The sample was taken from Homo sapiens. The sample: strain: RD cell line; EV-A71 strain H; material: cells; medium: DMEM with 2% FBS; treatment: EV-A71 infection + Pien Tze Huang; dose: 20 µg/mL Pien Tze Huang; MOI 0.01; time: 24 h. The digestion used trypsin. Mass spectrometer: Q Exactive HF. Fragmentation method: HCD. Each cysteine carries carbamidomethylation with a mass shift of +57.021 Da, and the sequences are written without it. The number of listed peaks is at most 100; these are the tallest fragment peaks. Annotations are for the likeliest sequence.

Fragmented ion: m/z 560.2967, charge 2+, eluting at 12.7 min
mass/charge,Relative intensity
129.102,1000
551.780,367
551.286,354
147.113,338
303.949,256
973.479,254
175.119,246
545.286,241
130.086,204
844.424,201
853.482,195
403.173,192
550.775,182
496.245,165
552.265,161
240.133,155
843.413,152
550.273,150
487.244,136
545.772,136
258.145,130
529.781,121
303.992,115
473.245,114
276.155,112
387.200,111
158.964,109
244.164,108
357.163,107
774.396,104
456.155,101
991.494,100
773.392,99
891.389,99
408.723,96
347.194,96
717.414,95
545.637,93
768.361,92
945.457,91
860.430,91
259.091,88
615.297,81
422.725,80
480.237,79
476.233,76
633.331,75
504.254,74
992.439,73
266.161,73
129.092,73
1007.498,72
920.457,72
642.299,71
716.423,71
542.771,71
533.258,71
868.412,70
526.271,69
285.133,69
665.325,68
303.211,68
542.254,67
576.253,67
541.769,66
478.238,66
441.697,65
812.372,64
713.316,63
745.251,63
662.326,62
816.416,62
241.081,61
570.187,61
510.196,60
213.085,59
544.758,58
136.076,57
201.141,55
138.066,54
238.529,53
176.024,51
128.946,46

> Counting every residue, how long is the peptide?
Residue count: 9.

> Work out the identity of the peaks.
{"y1+": 147.113, "y2+": 276.155, "y3+": 347.194, "y4+": 476.233, "y6+": 717.414, "b3+": 403.173, "b6+": 773.392, "b6++": 387.200, "b7+": 844.424, "b7++": 422.725, "b8+": 973.479, "b8++": 487.244, "y1-H2O+": 129.102, "y1-NH3+": 130.086, "y2-H2O+": 258.145, "y8-H2O+": 945.457, "y8-H2O++": 473.245, "b8-H2O++": 478.238, "precursor-H2O++": 551.286, "precursor-NH3++": 551.780}

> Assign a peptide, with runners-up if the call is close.
RMDKLEAEK
Certainty: probable
Lower-ranked matches: none in contention

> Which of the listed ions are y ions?
y1, y2, y3, y4 and y6.

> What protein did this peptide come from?
Coiled-coil domain-containing protein 6 (CCDC6, Q16204), residues 220 to 228.

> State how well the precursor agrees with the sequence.
theoretical_mz=560.2950; error=+3.1 ppm.